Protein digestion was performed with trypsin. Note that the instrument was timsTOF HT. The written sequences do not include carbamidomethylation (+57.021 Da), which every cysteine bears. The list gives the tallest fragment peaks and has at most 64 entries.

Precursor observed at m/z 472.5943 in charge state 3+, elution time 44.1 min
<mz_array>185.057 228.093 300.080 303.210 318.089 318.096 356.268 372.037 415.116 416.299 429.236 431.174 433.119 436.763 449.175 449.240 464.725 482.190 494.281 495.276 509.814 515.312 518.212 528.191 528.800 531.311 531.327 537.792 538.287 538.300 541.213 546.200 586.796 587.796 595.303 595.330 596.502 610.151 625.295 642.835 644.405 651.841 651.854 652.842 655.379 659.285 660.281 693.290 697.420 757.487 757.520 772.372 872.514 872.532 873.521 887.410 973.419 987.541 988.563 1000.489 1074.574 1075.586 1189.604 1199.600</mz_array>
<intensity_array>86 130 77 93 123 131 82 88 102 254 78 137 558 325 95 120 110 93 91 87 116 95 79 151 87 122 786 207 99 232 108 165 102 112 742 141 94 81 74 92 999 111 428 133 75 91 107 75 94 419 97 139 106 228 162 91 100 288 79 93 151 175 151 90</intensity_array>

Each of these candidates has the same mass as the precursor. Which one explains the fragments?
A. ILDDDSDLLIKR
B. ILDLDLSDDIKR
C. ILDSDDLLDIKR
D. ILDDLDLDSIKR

C, peptide ILDSDDLLDIKR. Matched b and y ions: 11 for A, 9 for B, 18 for C and 8 for D.

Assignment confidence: confident
Matched peaks: 303.210 -> y2 | 416.299 -> y3 | 429.236 -> b4 | 431.174 -> int. LDSD | 433.119 -> int. DSDD | 436.763 -> y7++ | 494.281 -> y8++ | 531.327 -> y4 | 537.792 -> y9++ | 586.796 -> y10-NH3++ | 595.303 -> y10++ | 642.835 -> y11-H2O++ | 644.405 -> y5 | 651.854 -> y11++ | 659.285 -> b6 | 757.487 -> y6 | 772.372 -> b7 | 872.514 -> y7 | 987.541 -> y8 | 1000.489 -> b9 | 1074.574 -> y9 | 1075.586 -> y9 isotope | 1189.604 -> y10